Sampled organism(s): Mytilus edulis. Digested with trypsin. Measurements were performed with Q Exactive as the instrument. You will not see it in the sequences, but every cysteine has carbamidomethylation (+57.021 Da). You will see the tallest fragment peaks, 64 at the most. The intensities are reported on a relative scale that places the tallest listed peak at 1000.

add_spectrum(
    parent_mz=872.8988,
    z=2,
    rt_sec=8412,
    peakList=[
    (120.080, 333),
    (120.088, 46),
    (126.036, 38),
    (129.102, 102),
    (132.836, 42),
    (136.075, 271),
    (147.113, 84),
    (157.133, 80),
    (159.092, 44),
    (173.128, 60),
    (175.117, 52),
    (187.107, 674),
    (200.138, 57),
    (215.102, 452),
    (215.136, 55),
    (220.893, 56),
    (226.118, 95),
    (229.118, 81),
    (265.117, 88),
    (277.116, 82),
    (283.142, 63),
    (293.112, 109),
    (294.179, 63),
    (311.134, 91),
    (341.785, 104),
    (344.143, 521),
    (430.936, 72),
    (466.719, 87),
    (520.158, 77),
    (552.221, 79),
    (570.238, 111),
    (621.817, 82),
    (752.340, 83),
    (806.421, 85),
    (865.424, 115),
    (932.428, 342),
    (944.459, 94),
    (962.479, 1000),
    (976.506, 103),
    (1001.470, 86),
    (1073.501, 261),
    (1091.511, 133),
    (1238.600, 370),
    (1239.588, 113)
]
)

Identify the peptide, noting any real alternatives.
DVEYFEPLEDDFVK, firm, 99%

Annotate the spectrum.
120.080 Imm-F, 129.102 y1-H2O, 136.075 Imm-Y, 147.113 y1, 187.107 a2, 215.102 b2, 229.118 internal VE, 265.117 internal EY-CO, 277.116 internal FE, 293.112 internal EY, 344.143 b3, 570.238 internal PLEDD, 752.340 y6, 865.424 y7, 944.459 y8-H2O, 962.479 y8, 1073.501 y9-H2O, 1091.511 y9, 1238.600 y10

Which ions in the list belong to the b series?
b2 and b3.

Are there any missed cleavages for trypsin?
Missed sites: 0.

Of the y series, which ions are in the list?
y1, y6, y7, y8, y9 and y10.

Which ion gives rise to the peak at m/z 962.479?
The signal at m/z 962.479 corresponds to y8, namely the last 8 residues (PLEDDFVK), charge 1+.